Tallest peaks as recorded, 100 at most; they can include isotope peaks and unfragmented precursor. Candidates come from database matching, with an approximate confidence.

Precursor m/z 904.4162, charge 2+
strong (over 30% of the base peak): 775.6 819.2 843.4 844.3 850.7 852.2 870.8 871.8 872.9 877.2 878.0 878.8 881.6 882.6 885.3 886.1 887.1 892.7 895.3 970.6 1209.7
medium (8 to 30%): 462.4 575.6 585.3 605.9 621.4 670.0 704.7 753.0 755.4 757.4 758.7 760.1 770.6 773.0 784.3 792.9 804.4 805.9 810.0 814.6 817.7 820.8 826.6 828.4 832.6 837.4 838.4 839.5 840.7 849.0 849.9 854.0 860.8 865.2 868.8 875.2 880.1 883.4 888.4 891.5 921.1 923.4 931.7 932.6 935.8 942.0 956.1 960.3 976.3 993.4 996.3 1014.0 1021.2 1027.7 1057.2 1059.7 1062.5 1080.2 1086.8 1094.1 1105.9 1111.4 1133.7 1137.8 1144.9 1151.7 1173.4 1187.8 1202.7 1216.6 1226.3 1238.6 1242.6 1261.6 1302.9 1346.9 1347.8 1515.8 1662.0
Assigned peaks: 462.4 -> y4; 832.6 -> y7; 931.7 -> y8; 1059.7 -> y9; 753.0 -> y13^2; 621.4 -> b6; 877.2 -> b8; 976.3 -> b9; 895.3 -> prec-H2O^2; 932.6 -> y8 isotope
Match: SSESDDQQVQEISVEK
Probability correct: 99%
Modifications: none
Molecular formula: C72H118N20O34
Theoretical neutral mass: 1806.8119 Da
Precursor mass error: +3.3 ppm
Matched intensity: 11%
Cleavages seen: 6 of 15
Protein match: Glycosyltransferase-like protein (GT47E1-1, D8TF29)
Location: 302-317
Taxon: Selaginella moellendorffii
Order taken from the database: S1-E3, S4-D6, Q10-I12, S13-K16

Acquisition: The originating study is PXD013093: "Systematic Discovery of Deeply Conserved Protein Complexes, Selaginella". The origin of the sample is Selaginella moellendorffii. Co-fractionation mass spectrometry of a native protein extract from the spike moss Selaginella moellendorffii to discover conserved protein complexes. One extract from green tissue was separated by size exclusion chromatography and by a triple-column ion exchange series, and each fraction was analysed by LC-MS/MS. The sample: run type: fraction series; material: green tissue; extract: native protein extract, size exclusion chromatography; fraction: SEC fraction 06. Enzymatic digestion was performed using trypsin. Acquired on Orbitrap Fusion Lumos. Low-resolution MS/MS; allow 0.5 m/z on fragment masses.